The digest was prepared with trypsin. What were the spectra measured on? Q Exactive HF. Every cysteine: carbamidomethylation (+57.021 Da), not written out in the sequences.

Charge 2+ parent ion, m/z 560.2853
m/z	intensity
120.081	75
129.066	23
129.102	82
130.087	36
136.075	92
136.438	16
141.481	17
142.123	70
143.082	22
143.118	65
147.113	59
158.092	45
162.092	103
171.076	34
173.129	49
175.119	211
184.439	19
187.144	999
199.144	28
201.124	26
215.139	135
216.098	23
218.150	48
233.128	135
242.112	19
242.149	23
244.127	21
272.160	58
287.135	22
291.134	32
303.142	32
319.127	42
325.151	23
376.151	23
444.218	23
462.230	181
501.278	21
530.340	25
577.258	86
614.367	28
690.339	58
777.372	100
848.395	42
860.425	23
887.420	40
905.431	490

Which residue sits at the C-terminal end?
The residue is arginine (R).

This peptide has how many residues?
It contains 11 residues.

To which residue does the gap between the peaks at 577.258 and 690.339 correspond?
The peaks are 113.081 apart, matching leucine or isoleucine (L/I) with residue mass 113.084.

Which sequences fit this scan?
1. TIGASLDASER (99%)

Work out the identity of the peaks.
- 187.144: a2
- 905.431: y9
- 175.119: y1
- 462.230: y4
- 215.139: b2
- 777.372: y7
- 577.258: y5
- 272.160: b3
- 690.339: y6
- 173.129: SL-CO internal
- 158.092: y1-NH3
- 887.420: y9-H2O
- 201.124: SL internal
- 216.098: GAS internal
- 242.149: IGA internal
- 129.066: GA internal
- 444.218: y4-H2O
- 287.135: y2-NH3

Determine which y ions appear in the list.
y1, y4, y5, y6, y7 and y9.

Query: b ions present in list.
b2 and b3.